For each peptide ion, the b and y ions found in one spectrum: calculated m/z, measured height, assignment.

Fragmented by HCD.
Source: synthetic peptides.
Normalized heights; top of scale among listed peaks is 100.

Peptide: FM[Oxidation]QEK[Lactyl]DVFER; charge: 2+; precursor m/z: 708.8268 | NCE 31
175.1190 (85) <y1>
295.1111 (52) <b2>
304.1616 (37) <y2>
423.1697 (26) <b3>
433.2243 (1) <y6 2+>
451.2299 (44) <y3>
497.7456 (9) <y7 2+>
550.2984 (56) <y4>
552.2123 (6) <b4>
561.7749 (5) <y8 2+>
635.2926 (9) <y9 2+>
665.3253 (55) <y5>
865.4414 (68) <y6>
994.4840 (84) <y7>
1113.4921 (3) <b8>
1122.5426 (100) <y8>
1269.5780 (10) <y9>

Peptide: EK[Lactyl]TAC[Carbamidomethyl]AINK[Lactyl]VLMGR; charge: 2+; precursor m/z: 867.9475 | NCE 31
175.1190 (65) <y1>
232.1404 (93) <y2>
330.1660 (81) <b2>
363.1809 (81) <y3>
423.7049 (60) <b7 2+>
431.2137 (52) <b3>
476.2650 (100) <y4>
502.2508 (29) <b4>
575.3334 (55) <y5>
662.2814 (8) <b5>
775.4495 (25) <y6>
889.4924 (64) <y7>
960.4455 (3) <b8>
1002.5765 (53) <y8>
1073.6135 (74) <y9>

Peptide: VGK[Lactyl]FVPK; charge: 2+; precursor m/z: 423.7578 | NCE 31
147.1128 (18) <y1>
157.0972 (23) <b2>
244.1656 (100) <y2>
245.6548 (1) <y4 2+>
343.2340 (7) <y3>
345.7129 (4) <y5 2+>
357.2133 (1) <b3>
374.2236 (5) <y6 2+>
490.3024 (7) <y4>
504.2816 (12) <b4>
603.3501 (1) <b5>
690.4185 (15) <y5>
747.4399 (60) <y6>

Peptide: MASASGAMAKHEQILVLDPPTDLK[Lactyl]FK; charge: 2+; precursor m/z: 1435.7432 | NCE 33
147.1128 (3) <y1>
294.1812 (7) <y2>
494.2973 (14) <y3>
607.3813 (10) <y4>
707.3343 (2) <b14 2+>
722.4083 (5) <y5>
823.4560 (2) <y6>
920.5088 (9) <y7>
1017.5615 (100) <y8>
1132.5885 (4) <y9>
1172.5187 (2) <b12>
1245.6725 (2) <y10>
1300.5773 (3) <b13>
1344.7410 (2) <y11>
1413.6614 (2) <b14>
1457.8250 (2) <y12>
1526.7454 (3) <b15>
1625.8138 (3) <b16>
1853.9248 (4) <b18>

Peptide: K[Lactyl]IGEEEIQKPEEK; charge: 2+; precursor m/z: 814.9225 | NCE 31
147.1128 (17) <y1>
276.1554 (28) <y2>
314.2074 (50) <b2>
371.2289 (16) <b3>
405.1980 (12) <y3>
500.2715 (17) <b4>
502.2508 (100) <y4>
629.3141 (7) <b5>
629.8117 (1) <y10 2+>
630.3457 (40) <y5>
658.3224 (11) <y11 2+>
758.3567 (7) <b6>
758.4043 (30) <y6>
871.4883 (14) <y7>
999.4993 (3) <b8>
1000.5309 (14) <y8>
1127.5942 (1) <b9>
1129.5735 (11) <y9>
1258.6161 (1) <y10>
1315.6376 (23) <y11>
1428.7217 (1) <y12>